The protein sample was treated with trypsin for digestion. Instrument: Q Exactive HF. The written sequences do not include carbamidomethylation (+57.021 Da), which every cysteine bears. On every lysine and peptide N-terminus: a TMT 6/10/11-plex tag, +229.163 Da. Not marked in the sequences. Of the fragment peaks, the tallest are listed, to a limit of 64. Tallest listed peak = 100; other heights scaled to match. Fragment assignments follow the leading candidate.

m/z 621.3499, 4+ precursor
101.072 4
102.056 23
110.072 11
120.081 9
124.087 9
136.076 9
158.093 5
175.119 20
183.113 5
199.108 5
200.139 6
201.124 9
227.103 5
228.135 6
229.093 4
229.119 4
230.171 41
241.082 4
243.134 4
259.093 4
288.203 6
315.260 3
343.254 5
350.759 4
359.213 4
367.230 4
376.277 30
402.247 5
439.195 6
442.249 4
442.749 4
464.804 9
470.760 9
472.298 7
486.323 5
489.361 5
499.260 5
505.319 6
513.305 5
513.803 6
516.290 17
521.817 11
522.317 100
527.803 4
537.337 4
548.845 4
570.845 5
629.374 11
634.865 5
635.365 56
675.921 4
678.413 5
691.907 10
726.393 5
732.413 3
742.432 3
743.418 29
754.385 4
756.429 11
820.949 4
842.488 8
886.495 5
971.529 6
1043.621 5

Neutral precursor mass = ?
That works out to 2481.370 Da: (m/z − 1.00728) × 4.

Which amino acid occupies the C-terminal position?
R, arginine.

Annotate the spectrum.
y1 at 175.119, y2 at 288.203, y3 at 402.247, y4 at 516.290, y5 at 629.374, y6 at 743.418, y7 at 842.488, y8 at 971.529, b1 at 343.254, b2++ at 350.759, b4++ at 464.804, b5 at 1043.621, b5++ at 522.317, b6++ at 570.845, b7++ at 635.365, b8++ at 691.907, b9++ at 756.429, b10++ at 820.949, y1-NH3 at 158.093, y4-NH3 at 499.260, y6-NH3 at 726.393, b5-NH3++ at 513.803, a1 at 315.260, int. PE-CO at 199.108, int. NL-CO at 200.139, int. EV-CO at 201.124, int. PE at 227.103, int. NL at 228.135, int. NN at 229.093, int. EV at 229.119, int. EE-H2O at 241.082, int. EL at 243.134, int. EE at 259.093, imm E at 102.056, intact tag at 230.171

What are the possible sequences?
- IKNNDPELEEVNLNNIR (very high)

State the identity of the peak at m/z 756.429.
The peak at m/z 756.429 is b9++: the first 9 residues (IKNNDPELE), charge 2+.

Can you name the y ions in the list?
y1, y2, y3, y4, y5, y6, y7 and y8.